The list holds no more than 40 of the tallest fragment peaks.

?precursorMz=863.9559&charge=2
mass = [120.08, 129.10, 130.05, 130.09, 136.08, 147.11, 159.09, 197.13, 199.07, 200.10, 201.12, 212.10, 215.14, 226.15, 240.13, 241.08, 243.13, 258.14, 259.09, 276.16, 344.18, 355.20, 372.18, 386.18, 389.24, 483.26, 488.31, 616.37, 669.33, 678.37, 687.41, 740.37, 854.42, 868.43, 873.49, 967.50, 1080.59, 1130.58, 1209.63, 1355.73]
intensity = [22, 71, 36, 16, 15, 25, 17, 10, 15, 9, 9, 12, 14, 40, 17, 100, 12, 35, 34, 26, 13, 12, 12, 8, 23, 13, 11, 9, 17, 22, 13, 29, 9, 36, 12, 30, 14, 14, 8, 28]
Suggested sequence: (+42.01)-SEIPKEQWAQVIEK, probability 99%
Formula: C78H123N19O25
Theoretical neutral mass: 1725.8938 Da
Precursor mass error: +2.0 ppm
Matched intensity: 78%
Bond coverage: 11 of 13
Protein: alcohol dehydrogenase (AA0117_g6500, A0A177DK14)
Location: 2-15
Residues whose order the peaks leave open: P4-K5, E6-Q7
Fragment assignments: 241.08 (b2-H2O), 129.10 (y1-H2O), 226.15 (PK internal), 130.05 (b1), 258.14 (y2-H2O), 259.09 (b2), 740.37 (PKEQWA internal), 1355.73 (y11), 276.16 (y2), 147.11 (y1), 389.24 (y3), 678.37 (y11 2+), 159.09 (immonium W), 669.33 (PKEQW internal), 130.09 (y1-NH3), 1130.58 (y9), 215.14 (EI-CO internal), 687.41 (y6), 344.18 (a3), 483.26 (PKEQ internal), 355.20 (PKE internal), 372.18 (b3), 243.13 (EI internal), 873.49 (y7), 488.31 (y4), 200.10 (AQ internal), 854.42 (b7), 616.37 (y5), 386.18 (QWA internal)

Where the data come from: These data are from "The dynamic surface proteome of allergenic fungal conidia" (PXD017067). The protein sample was treated with trypsin for digestion. Run on Q Exactive.